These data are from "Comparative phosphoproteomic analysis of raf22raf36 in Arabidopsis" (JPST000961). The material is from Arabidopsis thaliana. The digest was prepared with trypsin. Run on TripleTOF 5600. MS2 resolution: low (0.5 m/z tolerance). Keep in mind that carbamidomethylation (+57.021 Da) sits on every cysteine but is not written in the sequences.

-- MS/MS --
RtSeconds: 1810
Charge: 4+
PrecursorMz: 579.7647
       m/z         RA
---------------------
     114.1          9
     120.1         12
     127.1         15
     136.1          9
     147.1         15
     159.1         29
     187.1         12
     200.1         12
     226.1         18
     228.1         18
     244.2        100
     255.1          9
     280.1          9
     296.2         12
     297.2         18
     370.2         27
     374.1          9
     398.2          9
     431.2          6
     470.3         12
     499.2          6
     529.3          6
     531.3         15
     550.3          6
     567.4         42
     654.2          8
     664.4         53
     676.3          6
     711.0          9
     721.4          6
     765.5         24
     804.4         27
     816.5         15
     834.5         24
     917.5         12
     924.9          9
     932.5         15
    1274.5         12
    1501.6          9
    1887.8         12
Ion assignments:
mz,ion
147.1,y1
374.1,y4
765.5,y7
187.1,y2-NH3
932.5,y9-NH3
499.2,b3-H3PO4
529.3,b8-H3PO4++
550.3,b13-H2O+++
159.1,imm. W
Top candidate: Y(ph)S(ph)WSKKTNVILADEM(ox)GLGK
Confidence: toss-up
Also possible: Y(ph)SWS(ph)KKTNVILADEM(ox)GLGK - long shot; YS(ph)WS(ph)KKTNVILADEM(ox)GLGK - long shot; Y(ph)SWSKKT(ph)NVILADEM(ox)GLGK - long shot
These differ only in where the modification sits.